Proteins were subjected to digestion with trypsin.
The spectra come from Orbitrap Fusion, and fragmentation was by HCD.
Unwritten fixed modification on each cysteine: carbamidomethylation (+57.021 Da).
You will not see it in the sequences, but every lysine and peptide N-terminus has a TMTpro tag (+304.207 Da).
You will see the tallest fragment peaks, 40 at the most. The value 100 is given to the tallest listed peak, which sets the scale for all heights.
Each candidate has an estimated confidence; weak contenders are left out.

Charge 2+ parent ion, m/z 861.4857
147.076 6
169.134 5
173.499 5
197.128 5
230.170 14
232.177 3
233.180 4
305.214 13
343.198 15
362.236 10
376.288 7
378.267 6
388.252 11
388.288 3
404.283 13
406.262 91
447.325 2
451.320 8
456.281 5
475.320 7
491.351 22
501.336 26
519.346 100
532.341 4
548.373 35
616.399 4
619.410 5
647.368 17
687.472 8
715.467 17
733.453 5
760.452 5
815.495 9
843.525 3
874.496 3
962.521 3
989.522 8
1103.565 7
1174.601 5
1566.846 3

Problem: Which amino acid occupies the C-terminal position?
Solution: Lysine, i.e. K.

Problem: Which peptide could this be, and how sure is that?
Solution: VQDINDNAPK
Reliability: very high

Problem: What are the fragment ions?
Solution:
305.21	intact tag
376.29	a1+
404.28	b1+
451.32	y1+
532.34	b2+
548.37	y2+
619.41	y3+
647.37	b3+
733.45	y4+
760.45	b4+
874.50	b5+
962.52	y6+
989.52	b6+
1103.57	b7+
1174.60	b8+

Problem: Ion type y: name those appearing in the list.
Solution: y1, y2, y3, y4 and y6.